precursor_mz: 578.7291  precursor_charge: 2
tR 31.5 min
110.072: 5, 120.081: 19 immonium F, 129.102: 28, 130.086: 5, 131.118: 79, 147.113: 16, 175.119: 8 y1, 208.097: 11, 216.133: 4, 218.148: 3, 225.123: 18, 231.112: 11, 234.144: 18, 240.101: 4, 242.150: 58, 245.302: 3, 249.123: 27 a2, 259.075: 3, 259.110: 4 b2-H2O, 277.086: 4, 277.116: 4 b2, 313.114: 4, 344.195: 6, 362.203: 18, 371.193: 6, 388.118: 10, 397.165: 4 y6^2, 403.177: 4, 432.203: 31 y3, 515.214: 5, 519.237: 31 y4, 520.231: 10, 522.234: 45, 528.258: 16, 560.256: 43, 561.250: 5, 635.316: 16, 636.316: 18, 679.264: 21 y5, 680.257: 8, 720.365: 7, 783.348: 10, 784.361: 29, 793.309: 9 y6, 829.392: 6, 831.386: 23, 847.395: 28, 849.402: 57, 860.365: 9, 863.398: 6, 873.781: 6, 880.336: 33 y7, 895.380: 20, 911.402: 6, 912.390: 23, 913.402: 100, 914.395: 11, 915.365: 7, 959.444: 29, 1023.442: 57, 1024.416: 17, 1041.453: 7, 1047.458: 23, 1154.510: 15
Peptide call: EFSNC[+57.0215]SPC[+57.0215]R, 0.99
Mods: carbamidomethylation on C5 and carbamidomethylation on C8
Elemental formula: C45H69N15O17S2
Theoretical neutral mass: 1155.4437 Da
Precursor error: -0.1 ppm
Explained intensity: 16%
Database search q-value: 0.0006
Source protein: GH01761p (BcDNA:GH01761, Q961W9)
Species: Drosophila melanogaster
Stretches of unproven order: E1-F2, P7-C8

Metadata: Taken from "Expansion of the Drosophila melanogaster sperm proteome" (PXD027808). The origin of the sample is Drosophila melanogaster. Experimental condition: strain: w1118; material: sperm from seminal vesicles; time: 7 days old; medium: cornmeal medium. Enzyme used for proteolysis: trypsin. Source instrument: Q Exactive.